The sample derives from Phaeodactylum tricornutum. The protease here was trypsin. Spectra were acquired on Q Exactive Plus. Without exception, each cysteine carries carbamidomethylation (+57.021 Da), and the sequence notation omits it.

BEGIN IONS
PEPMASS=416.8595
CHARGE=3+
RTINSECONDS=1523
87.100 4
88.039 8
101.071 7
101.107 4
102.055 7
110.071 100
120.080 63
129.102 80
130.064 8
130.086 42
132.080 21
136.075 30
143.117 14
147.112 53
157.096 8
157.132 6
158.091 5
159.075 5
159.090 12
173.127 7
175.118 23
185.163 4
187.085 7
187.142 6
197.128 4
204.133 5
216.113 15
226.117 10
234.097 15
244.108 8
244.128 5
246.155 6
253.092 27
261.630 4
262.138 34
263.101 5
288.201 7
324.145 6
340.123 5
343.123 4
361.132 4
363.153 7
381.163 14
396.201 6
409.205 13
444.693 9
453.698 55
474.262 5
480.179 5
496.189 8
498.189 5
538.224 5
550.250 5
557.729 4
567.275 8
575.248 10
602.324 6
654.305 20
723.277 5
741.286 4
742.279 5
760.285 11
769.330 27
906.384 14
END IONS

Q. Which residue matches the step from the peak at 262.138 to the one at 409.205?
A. The residue matching the gap of 147.067 is phenylalanine (F), residue mass 147.068.

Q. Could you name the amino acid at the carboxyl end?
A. K, that is, lysine.

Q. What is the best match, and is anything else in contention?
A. VGWHDSGTFDK
Certainty: 99%
Competing matches: none

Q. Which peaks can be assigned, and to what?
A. 110.071 imm. H, 129.102 a2, 120.080 imm. F, 453.698 y8(2+), 147.112 y1, 130.086 y1-NH3, 262.138 y2, 253.092 int(HD), 769.330 y7, 654.305 y6, 216.113 int(GW-CO), 906.384 y8, 381.163 int(GWH), 409.205 y3, 159.090 imm. W, 575.248 y10(2+), 444.693 y8-H2O(2+), 157.096 b2, 496.189 int(GWHD), 88.039 imm. D, 567.275 y5, 244.108 int(GW), 324.145 int(WH), 244.128 y2-H2O, 538.224 y9-NH3(2+), 340.123 int(HDS), 550.250 y5-NH3, 263.101 int(FD), 159.075 int(GT), 101.107 imm. K, 361.132 int(DSGT)

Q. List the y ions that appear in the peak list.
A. y1, y2, y3, y5, y6, y7, y8 and y10.

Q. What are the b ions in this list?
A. b2.